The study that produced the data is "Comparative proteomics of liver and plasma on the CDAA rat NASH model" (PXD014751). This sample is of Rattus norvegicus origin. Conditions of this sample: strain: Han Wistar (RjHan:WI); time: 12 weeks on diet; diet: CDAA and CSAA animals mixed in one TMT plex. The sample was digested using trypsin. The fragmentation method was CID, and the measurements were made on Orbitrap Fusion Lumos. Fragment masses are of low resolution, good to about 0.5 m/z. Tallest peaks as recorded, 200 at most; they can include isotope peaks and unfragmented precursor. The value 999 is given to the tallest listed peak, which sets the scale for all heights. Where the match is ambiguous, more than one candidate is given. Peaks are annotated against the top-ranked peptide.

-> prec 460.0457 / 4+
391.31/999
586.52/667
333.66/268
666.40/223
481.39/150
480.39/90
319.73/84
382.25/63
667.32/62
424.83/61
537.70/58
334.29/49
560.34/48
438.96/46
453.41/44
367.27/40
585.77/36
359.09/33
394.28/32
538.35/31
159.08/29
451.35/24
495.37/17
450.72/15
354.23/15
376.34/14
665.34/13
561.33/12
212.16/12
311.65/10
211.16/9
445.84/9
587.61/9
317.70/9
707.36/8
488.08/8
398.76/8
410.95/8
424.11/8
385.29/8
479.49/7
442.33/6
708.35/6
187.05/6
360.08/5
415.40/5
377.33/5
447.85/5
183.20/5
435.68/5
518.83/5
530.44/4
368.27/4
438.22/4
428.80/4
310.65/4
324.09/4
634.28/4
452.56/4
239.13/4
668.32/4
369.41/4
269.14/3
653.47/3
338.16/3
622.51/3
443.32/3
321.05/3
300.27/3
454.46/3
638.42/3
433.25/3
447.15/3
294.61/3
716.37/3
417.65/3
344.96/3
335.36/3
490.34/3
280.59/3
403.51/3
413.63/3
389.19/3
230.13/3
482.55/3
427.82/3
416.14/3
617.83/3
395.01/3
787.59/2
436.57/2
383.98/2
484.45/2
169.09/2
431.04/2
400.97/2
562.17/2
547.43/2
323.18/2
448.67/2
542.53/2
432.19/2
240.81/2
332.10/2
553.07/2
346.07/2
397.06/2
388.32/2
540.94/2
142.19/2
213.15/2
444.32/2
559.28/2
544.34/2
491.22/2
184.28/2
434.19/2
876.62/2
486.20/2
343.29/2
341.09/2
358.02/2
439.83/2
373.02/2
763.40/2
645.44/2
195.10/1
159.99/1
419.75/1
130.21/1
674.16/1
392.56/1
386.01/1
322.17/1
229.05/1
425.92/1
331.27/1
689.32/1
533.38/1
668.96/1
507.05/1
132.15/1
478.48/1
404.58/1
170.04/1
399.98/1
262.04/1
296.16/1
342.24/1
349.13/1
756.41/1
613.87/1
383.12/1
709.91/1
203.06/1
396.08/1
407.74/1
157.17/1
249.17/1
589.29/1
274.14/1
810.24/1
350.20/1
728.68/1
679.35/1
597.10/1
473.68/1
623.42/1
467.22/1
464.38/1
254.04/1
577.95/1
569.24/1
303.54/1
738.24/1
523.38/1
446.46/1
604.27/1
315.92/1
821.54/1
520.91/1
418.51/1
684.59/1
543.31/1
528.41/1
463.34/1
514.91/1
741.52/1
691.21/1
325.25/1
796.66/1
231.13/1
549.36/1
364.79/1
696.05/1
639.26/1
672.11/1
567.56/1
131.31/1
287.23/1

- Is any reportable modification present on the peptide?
  Yes, list a TMT 6/10/11-plex tag on the N-terminus, a TMT 6/10/11-plex tag on K8 and a TMT 6/10/11-plex tag on K9.

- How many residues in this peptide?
  9 residues.

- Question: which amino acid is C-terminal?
  Lysine (K)

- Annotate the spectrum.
  m/z 424.83: y3++ +DK[TMT6plex]K[TMT6plex]
m/z 481.39: y4++ +L
m/z 538.35: y5++ +L
m/z 586.52: y6++ +P
m/z 391.31: y6+++
m/z 453.41: y7+++ +W
m/z 367.27: b1 +[TMT6plex]-H
m/z 480.39: b2 +L
m/z 666.40: b3 +W
m/z 333.66: b3++
m/z 382.25: b4++ +P
m/z 438.96: b5++ +L
m/z 159.08: imm W
m/z 368.27: b1 M+1
m/z 667.32: b3 M+1

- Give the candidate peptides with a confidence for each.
  * [TMT6plex]-HLWPLLDK[TMT6plex]K[TMT6plex] | 0.99

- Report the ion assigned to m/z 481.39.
  The peak at m/z 481.39 comes from y4++, that is, the last 4 residues (LDKK), charge 2+.